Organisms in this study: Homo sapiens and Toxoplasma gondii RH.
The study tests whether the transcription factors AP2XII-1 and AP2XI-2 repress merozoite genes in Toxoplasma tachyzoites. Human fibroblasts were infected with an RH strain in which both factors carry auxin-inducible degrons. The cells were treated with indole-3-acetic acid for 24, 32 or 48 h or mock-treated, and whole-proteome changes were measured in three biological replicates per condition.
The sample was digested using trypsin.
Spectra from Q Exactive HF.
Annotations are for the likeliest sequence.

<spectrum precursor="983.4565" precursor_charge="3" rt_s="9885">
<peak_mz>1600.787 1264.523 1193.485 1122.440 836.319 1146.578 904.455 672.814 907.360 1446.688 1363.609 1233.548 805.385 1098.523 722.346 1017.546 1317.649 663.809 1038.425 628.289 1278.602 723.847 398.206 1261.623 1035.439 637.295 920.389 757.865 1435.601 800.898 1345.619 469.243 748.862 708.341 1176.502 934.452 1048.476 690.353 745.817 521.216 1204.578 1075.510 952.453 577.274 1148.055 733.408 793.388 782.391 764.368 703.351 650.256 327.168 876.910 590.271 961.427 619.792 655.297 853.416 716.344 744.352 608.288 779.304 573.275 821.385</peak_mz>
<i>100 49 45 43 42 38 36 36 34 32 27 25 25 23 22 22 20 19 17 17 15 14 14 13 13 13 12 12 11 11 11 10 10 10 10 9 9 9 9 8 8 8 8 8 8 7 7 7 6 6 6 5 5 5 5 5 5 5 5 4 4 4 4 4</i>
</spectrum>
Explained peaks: 521.216 [y4], 628.289 [b12-H2O^2+], 637.295 [b12^2+], 650.256 [y5], 663.809 [b13-H2O^2+], 672.814 [b13^2+], 722.346 [b14^2+], 748.862 [b15-H2O^2+], 757.865 [b15^2+], 779.304 [y6], 793.388 [b16^2+], 836.319 [y7], 907.360 [y8], 952.453 [b9], 1122.440 [y10], 1193.485 [y11], 1264.523 [y12], 1363.609 [y13]
Best match: EQAAQHSSLYSAAVAAVAASQAGEEGC[+57.0215]ER
Conf.: 0.99
Modified residues: carbamidomethylation on C27; Theoretical neutral mass: 2947.3366 Da; Precursor mass error: +3.7 ppm; Intensity explained: 39%; Bonds covered: 14 of 28; Protein match: Fms-interacting protein (BN1205_025760, B9Q5N9); Protein positions: 707-735; Species: Toxoplasma gondii; Stretches of unproven order: E1-L9, Y10-A12, S20-Q21, G26-R29